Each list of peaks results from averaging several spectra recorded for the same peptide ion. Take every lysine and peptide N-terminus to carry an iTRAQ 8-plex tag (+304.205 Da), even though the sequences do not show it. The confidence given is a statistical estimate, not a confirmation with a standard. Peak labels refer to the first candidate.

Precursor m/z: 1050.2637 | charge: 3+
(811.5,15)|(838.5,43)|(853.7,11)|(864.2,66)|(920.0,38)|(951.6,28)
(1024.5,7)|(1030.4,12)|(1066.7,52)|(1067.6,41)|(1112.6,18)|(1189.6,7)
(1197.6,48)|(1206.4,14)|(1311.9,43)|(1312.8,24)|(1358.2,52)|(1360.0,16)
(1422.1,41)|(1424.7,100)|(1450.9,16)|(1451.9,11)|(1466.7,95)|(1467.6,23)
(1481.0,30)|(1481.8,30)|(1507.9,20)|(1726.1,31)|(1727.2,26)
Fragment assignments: y10 (1726.1) | y11 2+ (920.0) | b4 (838.5) | b5 (951.6) | b6 (1066.7) | b7 (1197.6) | b10 (1481.0) | b14 2+ (1112.6) | y18 2+ or y6 (1358.2) | b6 iso1 (1067.6) | b10 iso1 (1481.8) | y10 iso1 (1727.2)
Shortlist:
  EYQIIDMLIGPTLKDEVMK - 99%
Chemical formula: C121[13C]21H238N31[15N]3O40S2
Intensity explained: 46%
Taxon: Arabidopsis thaliana
Residues whose order the peaks leave open: E1-I4, P11-K14, D15-K19

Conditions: Species: Arabidopsis thaliana. Acquired with CID fragmentation. Fragment masses are of low resolution, good to about 0.5 m/z.